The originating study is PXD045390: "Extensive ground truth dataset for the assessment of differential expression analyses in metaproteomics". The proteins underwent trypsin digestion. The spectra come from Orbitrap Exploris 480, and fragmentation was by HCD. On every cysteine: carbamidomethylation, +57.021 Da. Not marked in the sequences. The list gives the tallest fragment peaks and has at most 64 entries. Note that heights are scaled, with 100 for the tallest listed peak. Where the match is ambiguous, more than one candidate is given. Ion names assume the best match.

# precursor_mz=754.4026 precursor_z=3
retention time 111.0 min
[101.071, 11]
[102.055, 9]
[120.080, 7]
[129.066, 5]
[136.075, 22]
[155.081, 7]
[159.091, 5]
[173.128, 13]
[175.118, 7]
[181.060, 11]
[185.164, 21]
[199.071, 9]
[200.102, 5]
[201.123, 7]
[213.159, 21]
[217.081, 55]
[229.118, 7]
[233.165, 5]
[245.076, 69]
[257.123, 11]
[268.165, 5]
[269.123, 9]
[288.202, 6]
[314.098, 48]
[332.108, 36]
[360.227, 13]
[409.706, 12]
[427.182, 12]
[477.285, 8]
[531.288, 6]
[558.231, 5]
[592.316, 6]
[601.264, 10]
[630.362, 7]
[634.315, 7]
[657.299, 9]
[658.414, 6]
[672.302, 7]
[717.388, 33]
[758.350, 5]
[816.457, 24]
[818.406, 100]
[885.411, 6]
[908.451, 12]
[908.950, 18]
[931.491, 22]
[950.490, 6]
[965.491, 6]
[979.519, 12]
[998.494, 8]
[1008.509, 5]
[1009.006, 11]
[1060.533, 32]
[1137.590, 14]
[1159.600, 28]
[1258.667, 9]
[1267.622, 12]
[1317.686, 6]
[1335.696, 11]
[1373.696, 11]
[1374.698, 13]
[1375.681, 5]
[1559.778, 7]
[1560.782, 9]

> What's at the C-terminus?
R, that is, arginine.

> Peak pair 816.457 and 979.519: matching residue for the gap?
It works out to 163.062, which fits tyrosine (Y) (residue mass 163.063).

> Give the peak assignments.
* 102.055 = Imm-E
* 120.080 = Imm-F
* 136.075 = Imm-Y
* 175.118 = y(1)
* 185.164 = a(2)
* 213.159 = b(2)
* 269.123 = int(NPG)
* 288.202 = y(2)
* 360.227 = b(3)
* 531.288 = y(4)
* 630.362 = y(5)
* 717.388 = y(6)
* 816.457 = y(7)
* 979.519 = y(8)
* 1137.590 = y(10)
* 1317.686 = y(12)-H2O
* 1335.696 = y(12)

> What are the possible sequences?
IVFIANPGNPTGTYVSVNEIR
Match probability: 0.99
Apparently also in the isolation window: DESLGAQWDVVEIPEDMKAK (3+, m/z 754.03): b(2) 245.076, b(3) 332.108, y(4) 477.285, y(7) 818.406, y(8) 931.491, y(9) 1060.533, y(10) 1159.600, y(11) 1258.667, y(12) 1373.696, y(13) 1559.778